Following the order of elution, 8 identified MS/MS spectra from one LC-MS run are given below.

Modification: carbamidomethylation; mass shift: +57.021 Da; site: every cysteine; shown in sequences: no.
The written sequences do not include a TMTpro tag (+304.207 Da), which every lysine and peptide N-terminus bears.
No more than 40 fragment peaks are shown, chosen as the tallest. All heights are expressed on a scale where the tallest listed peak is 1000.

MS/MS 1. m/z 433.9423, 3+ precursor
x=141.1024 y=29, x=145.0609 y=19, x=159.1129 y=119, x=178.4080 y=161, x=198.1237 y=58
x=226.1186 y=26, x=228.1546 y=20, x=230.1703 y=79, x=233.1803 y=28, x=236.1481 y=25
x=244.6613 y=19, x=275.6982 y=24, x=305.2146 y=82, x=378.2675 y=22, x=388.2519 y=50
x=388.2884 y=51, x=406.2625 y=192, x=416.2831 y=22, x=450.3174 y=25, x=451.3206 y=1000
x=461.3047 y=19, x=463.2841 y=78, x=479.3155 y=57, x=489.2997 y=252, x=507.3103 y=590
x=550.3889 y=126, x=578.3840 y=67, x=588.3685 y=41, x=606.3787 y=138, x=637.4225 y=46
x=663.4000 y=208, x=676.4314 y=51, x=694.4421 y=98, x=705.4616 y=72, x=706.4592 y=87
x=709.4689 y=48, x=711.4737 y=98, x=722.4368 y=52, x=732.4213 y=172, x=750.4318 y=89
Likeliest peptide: TTVGSVK, 98%
Order not shown by the fragments: none
Labelled peaks:
- 451.3206: y1
- 507.3103: b2
- 489.2997: b2-H2O
- 663.4000: b4
- 406.2625: b1
- 732.4213: b5-H2O
- 606.3787: b3
- 550.3889: y2
- 694.4421: y4
- 750.4318: b5
- 305.2146: whole tag
- 578.3840: a3
- 479.3155: a2
- 722.4368: a5
- 676.4314: y4-H2O
- 388.2519: y5-H2O^2+
- 637.4225: y3
- 588.3685: b3-H2O
- 275.6982: y2^2+
- 378.2675: a1
- 145.0609: internal-GS

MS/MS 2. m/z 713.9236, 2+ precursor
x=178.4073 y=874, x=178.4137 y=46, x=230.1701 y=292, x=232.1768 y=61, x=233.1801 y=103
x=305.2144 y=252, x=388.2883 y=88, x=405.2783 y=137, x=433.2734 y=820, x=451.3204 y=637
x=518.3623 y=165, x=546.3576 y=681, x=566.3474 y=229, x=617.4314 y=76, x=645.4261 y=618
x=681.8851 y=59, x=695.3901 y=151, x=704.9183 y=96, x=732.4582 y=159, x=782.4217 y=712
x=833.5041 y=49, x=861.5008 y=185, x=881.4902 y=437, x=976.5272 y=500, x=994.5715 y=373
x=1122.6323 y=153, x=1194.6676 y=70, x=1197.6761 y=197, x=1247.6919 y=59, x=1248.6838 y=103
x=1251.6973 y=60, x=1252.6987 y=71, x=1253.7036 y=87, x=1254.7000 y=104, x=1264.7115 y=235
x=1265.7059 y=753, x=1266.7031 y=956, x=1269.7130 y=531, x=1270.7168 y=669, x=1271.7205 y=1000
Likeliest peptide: QIVSEDK, 99%
Order not shown by the fragments: none
Labelled peaks:
- 433.2734: b1
- 782.4217: y4
- 546.3576: b2
- 451.3204: y1
- 645.4261: b3
- 976.5272: b6
- 881.4902: y5
- 994.5715: y6
- 305.2144: whole tag
- 566.3474: y2
- 861.5008: b5
- 518.3623: a2
- 732.4582: b4
- 695.3901: y3
- 405.2783: a1
- 704.9183: precursor-H2O^2+
- 617.4314: a3
- 833.5041: a5

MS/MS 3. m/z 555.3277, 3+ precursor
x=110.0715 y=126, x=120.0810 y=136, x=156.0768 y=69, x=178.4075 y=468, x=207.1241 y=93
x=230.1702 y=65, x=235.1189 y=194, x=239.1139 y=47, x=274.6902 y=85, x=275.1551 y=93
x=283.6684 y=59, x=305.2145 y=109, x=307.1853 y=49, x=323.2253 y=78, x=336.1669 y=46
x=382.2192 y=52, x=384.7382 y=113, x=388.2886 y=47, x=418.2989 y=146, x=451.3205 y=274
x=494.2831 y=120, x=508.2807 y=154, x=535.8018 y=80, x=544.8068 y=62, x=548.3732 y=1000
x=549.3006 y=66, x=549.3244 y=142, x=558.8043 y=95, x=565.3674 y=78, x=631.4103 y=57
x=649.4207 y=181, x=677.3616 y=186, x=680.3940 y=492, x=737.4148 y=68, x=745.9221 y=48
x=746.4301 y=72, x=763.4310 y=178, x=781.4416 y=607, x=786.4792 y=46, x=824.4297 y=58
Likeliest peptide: LFDTPHTPK, 99%
Order not shown by the fragments: none
Labelled peaks:
- 548.3732: y2
- 781.4416: b4
- 680.3940: b3
- 451.3205: y1
- 235.1189: internal-PH
- 649.4207: y3
- 763.4310: b4-H2O
- 508.2807: b6^2+
- 418.2989: b1
- 549.3244: precursor-H2O^3+
- 120.0810: imm(F)
- 110.0715: imm(H)
- 384.7382: y4-H2O^2+
- 305.2145: whole tag
- 558.8043: b7^2+
- 207.1241: internal-PH-CO
- 274.6902: y2^2+
- 565.3674: b2
- 631.4103: y3-H2O
- 239.1139: internal-HT
- 336.1669: internal-TPH
- 786.4792: y4

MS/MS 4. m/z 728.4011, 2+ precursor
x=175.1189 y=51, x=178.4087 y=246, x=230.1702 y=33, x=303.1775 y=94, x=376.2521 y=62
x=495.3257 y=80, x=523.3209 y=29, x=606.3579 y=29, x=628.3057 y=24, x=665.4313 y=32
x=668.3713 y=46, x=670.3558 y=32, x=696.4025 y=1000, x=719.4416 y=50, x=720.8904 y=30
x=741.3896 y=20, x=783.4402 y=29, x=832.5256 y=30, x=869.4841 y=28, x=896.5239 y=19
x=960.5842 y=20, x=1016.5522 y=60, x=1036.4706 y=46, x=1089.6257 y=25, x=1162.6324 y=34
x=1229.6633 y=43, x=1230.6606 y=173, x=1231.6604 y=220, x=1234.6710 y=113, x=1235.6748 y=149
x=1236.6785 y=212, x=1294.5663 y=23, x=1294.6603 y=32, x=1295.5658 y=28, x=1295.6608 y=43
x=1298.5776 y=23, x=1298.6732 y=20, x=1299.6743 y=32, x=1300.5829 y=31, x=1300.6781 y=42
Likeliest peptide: AFM(ox)IIQEQR, 90%
Order not shown by the fragments: Q6-E7
Labelled peaks:
- 696.4025: precursor-CH4SO^2+
- 303.1775: y2
- 495.3257: a2
- 376.2521: b1
- 1016.5522: y8-CH4SO
- 175.1189: y1
- 719.4416: b4-CH4SO
- 670.3558: b3
- 832.5256: b5-CH4SO
- 606.3579: b3-CH4SO
- 523.3209: b2
- 783.4402: b4
- 869.4841: y7-CH4SO
- 1089.6257: b7-CH4SO
- 960.5842: b6-CH4SO
- 896.5239: b5

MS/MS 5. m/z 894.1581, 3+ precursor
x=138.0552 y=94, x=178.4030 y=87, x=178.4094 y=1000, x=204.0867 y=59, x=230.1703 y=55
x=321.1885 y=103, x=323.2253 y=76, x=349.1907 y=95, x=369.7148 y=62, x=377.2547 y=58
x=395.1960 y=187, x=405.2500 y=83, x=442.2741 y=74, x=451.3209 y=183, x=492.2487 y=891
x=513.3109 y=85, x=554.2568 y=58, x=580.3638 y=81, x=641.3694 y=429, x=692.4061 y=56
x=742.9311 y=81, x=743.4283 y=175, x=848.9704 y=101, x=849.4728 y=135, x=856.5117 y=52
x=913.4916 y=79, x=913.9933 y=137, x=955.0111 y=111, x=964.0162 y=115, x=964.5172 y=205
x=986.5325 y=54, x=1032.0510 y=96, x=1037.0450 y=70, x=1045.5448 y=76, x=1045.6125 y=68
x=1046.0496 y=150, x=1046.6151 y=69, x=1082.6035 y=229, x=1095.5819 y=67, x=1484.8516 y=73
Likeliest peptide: HAQPPPIPVQNDPELYEK, 99%
Order not shown by the fragments: P5-I7, P8-D12, P13-E14
Labelled peaks:
- 641.3694: b3
- 1082.6035: y6
- 451.3209: y1
- 743.4283: y3
- 321.1885: b3^2+
- 513.3109: b2
- 405.2500: internal-PPPI
- 580.3638: y2
- 442.2741: b1
- 1046.6151: b7 iso1
- 1045.6125: b7
- 369.7148: b4^2+
- 554.2568: internal-PVQND
- 856.5117: y4

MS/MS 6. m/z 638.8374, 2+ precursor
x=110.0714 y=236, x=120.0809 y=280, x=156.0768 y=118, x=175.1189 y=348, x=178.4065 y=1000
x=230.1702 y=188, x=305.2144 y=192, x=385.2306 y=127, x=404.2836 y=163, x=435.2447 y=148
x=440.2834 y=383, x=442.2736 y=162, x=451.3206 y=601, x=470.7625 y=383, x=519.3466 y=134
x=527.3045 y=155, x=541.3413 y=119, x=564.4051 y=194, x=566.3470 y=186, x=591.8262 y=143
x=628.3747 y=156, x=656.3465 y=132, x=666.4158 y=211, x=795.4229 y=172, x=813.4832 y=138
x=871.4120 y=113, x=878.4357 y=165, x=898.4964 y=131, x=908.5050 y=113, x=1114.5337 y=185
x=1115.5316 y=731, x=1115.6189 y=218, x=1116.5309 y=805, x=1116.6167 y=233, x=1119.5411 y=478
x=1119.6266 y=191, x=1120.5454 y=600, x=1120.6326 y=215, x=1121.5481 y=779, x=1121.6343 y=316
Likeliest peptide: TIFFCER, 90%
Order not shown by the fragments: C5-E6
Labelled peaks:
- 175.1189: y1
- 120.0809: imm(F)
- 666.4158: b3
- 305.2144: whole tag
- 813.4832: b4
- 519.3466: b2
- 871.4120: y6

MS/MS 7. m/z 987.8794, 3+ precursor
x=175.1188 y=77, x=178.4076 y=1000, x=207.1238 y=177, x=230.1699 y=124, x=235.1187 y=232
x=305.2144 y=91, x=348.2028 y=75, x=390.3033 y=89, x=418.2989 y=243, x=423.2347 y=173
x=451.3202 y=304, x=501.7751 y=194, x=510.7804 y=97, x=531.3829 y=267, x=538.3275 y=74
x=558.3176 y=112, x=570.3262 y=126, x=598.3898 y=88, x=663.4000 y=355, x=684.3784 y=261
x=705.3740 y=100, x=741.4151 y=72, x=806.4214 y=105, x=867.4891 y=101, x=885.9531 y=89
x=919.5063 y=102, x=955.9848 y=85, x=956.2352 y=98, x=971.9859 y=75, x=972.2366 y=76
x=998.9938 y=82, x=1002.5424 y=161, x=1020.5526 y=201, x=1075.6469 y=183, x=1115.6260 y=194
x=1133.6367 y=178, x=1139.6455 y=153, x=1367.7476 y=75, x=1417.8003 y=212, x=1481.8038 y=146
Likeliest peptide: GDEVTITLPHIPGSTPPM(ox)TVFK, 90%
Order not shown by the fragments: G1-V4, P9-H10, P12-T15, P16-V20
Labelled peaks:
- 451.3202: y1
- 684.3784: b10^2+
- 1417.8003: y11-CH4SO
- 1020.5526: b7
- 1115.6260: b8-H2O
- 1075.6469: y7-CH4SO
- 1133.6367: b8
- 1002.5424: b7-H2O
- 1139.6455: y7
- 1481.8038: y11
- 570.3262: y7^2+
- 806.4214: b5
- 919.5063: b6
- 705.3740: b4
- 305.2144: whole tag
- 598.3898: y2
- 348.2028: internal-LPH
- 1367.7476: b10
- 538.3275: y7-CH4SO^2+

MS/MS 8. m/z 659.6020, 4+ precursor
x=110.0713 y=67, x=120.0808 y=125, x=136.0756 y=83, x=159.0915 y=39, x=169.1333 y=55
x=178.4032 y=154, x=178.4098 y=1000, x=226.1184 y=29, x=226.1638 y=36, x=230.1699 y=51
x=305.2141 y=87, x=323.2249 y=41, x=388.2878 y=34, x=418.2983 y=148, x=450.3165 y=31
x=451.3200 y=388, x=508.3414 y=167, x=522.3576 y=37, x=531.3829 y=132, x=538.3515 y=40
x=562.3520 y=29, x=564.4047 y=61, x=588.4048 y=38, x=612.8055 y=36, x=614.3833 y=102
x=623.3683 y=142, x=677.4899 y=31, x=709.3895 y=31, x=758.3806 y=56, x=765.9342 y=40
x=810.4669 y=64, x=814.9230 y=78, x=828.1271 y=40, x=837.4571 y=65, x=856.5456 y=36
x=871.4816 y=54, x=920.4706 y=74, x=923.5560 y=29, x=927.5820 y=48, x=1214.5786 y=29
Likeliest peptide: IGSFTIQNVFPQSDGDSSK, 90%
Order not shown by the fragments: G2-S3, F4-T5, Q7-F10, P11-S17
Labelled peaks:
- 451.3200: y1
- 418.2983: b1
- 120.0808: imm(F)
- 305.2141: whole tag
- 810.4669: b5
- 538.3515: y2
- 226.1638: y1^2+
- 612.8055: y9^2+
- 562.3520: b3
- 923.5560: b6

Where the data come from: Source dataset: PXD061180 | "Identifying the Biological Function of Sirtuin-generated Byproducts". The sample was prepared from Homo sapiens. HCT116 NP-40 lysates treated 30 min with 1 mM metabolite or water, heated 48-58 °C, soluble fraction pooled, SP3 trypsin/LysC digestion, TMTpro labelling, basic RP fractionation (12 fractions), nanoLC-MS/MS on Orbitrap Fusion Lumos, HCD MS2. Recorded for this sample: strain: HCT116; material: cell lysate; extract: soluble fraction after 48-58 °C heat gradient; multiplexed treatments: water control, O-acetyl-ADP-ribose, ADP-ribose, nicotinamide, NAD, AMP (1 mM each). The protease here was trypsin. Fragmentation by HCD; spectra measured on Orbitrap Fusion Lumos.